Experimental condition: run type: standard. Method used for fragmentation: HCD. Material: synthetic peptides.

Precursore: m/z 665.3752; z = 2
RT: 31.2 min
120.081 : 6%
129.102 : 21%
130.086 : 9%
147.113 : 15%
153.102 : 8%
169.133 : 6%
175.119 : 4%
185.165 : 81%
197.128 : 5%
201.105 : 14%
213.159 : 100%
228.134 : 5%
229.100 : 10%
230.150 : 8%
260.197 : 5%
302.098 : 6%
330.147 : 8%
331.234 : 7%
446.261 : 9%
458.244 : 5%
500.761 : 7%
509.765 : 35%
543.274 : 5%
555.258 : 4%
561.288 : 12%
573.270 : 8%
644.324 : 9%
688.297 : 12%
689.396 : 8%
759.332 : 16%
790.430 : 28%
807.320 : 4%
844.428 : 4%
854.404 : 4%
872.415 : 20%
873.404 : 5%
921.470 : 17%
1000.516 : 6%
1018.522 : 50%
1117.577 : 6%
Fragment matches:
147.113 y1
260.197 y2
331.234 y3
446.261 y4
561.288 y5
790.430 y7
921.470 y8
1018.522 y9
509.765 y9++
213.159 b2
129.102 y1-H2O
130.086 y1-NH3
543.274 y5-H2O
1000.516 y9-H2O
500.761 y9-H2O++
185.165 a2
169.133 internal-VP-CO
197.128 internal-VP
201.105 internal-PM-CO
229.100 internal-PM
230.150 internal-TK
302.098 internal-DDA
330.147 internal-PMT
458.244 internal-PMTK
573.270 internal-PMTKD
688.297 internal-PMTKDD
Interpretation: IVVPMTKDDALK
ID confidence: 99%
Modifications: none
Calculated mass: 1328.7374 Da
Mass error: -1.1 ppm
Explained intensity: 82%
Order taken from the database: I1-V2, T6-K7